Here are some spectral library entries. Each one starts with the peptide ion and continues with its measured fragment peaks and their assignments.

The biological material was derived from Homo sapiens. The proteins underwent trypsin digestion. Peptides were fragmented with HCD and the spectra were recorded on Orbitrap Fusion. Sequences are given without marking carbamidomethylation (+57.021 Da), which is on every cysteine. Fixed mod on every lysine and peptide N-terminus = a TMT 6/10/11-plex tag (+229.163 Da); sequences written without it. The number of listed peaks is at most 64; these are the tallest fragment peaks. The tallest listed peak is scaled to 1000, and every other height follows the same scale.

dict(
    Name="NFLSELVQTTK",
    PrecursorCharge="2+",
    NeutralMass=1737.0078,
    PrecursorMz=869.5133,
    msms=[(120.081, 339, "imm F"), (136.076, 187), (173.456, 270), (175.119, 188), (230.170, 679, "intact tag"), (344.213, 273, "b1+"), (376.275, 413, "y1+"), (392.236, 133), (457.783, 141), (463.285, 166, "a2+"), (477.323, 226, "y2+"), (487.298, 298), (490.289, 178), (491.281, 365, "b2+"), (578.370, 276, "y3+"), (586.367, 144), (604.366, 346, "b3+"), (643.355, 178), (670.379, 174), (688.390, 356), (691.397, 143, "b4+"), (693.893, 117), (699.452, 326), (706.431, 333, "y4+"), (737.475, 168), (763.331, 154), (773.483, 123), (775.428, 129), (775.925, 143), (801.475, 1000), (805.498, 296, "y5+"), (814.480, 283), (820.440, 365, "b5+"), (825.461, 175), (847.501, 127), (850.558, 137), (860.505, 159, "p-H2O++"), (861.003, 417, "p-NH3++"), (885.515, 212), (894.373, 159), (914.560, 422), (918.585, 218, "y6+"), (933.525, 374, "b6+"), (947.466, 407), (972.547, 482), (985.599, 166), (1032.594, 335, "b7+"), (1047.630, 152, "y7+"), (1087.574, 653), (1095.542, 111), (1100.623, 168), (1134.654, 345, "y8+"), (1160.656, 137, "b8+"), (1210.474, 137), (1247.740, 132, "y9+"), (1250.638, 225), (1265.606, 112), (1307.661, 696), (1378.692, 141), (1394.810, 116, "y10+"), (1508.848, 110), (1580.891, 315), (1582.896, 393), (1583.898, 444)]
)
Probability correct: 0.99

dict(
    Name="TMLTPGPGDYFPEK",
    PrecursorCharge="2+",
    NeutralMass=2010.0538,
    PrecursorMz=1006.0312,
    msms=[(111.781, 36), (111.837, 36), (138.055, 91), (149.531, 37), (149.538, 64), (149.544, 87), (149.552, 124), (149.558, 62), (149.565, 42), (173.454, 52), (173.464, 37), (204.086, 48), (230.170, 388, "intact tag"), (248.181, 98), (303.223, 57, "a1+"), (331.218, 203, "b1+"), (376.275, 286, "y1+"), (378.177, 62), (406.171, 32), (424.183, 98, "int PGPGD"), (434.263, 80, "a2+"), (462.258, 432, "b2+"), (546.381, 33), (547.346, 124, "a3+"), (574.342, 34), (575.342, 676, "b3+"), (601.370, 46), (602.371, 980, "y3+"), (632.357, 166), (648.396, 158, "a4+"), (658.379, 112, "b4-H2O+"), (668.343, 124, "y10++"), (675.391, 69), (676.390, 1000, "b4+"), (706.321, 61), (734.315, 71), (749.440, 223, "y4+"), (830.466, 115, "b6+"), (912.502, 367, "y5+"), (960.410, 53), (984.019, 121), (985.007, 35), (997.030, 118, "p-H2O++"), (1027.535, 52, "y6+"), (1099.565, 204, "b9+"), (1178.551, 43), (1179.564, 46), (1180.560, 51), (1181.602, 213, "y8+"), (1238.626, 180, "y9+"), (1262.628, 91, "b10+"), (1317.665, 42, "y10-H2O+"), (1334.679, 44), (1335.677, 948, "y10+"), (1381.703, 43, "a11+"), (1409.696, 142, "b11+"), (1436.725, 154, "y11+"), (1549.811, 48, "y12+"), (1550.817, 51, "y12+ isotope"), (1681.854, 37), (1852.940, 62), (1853.941, 86), (1854.938, 109), (1856.947, 114)]
)
Probability correct: 0.99

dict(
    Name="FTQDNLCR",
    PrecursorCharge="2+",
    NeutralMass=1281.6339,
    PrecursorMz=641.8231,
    msms=[(112.087, 71, "imm R-NH3"), (133.043, 112, "imm C(cam)"), (149.539, 42), (149.545, 78), (149.553, 72), (149.559, 44), (158.092, 114, "y1-NH3+"), (173.150, 45), (173.456, 55), (175.119, 547, "y1+"), (176.160, 46), (188.160, 42), (230.170, 726, "intact tag"), (232.141, 55), (248.181, 43), (318.123, 321, "y2-NH3+"), (335.150, 81, "y2+"), (343.254, 74), (349.244, 157, "a1+"), (376.276, 76), (377.239, 280, "b1+"), (431.208, 56, "y3-NH3+"), (448.234, 53, "y3+"), (462.776, 47), (478.286, 147, "b2+"), (505.286, 301), (545.250, 108, "y4-NH3+"), (562.277, 1000, "y4+"), (562.799, 65), (573.320, 90), (596.321, 168), (606.347, 161, "b3+"), (610.360, 166), (619.815, 130), (620.392, 603), (632.822, 101, "p-H2O++"), (633.317, 171, "p-NH3++"), (633.382, 200), (649.390, 61), (677.299, 74, "y5+"), (686.406, 67), (721.373, 859, "b4+"), (805.363, 110, "y6+"), (835.416, 537, "b5+"), (852.438, 42), (882.977, 51), (883.476, 134), (906.411, 393, "y7+"), (907.528, 42), (914.516, 130), (920.506, 121, "a6+"), (940.536, 44), (948.500, 281, "b6+"), (1053.482, 241), (1080.534, 66), (1082.650, 54), (1108.516, 121), (1110.506, 98), (1124.518, 272), (1124.659, 62), (1125.518, 629), (1125.658, 113), (1126.521, 697), (1128.668, 97)]
)
Probability correct: 0.99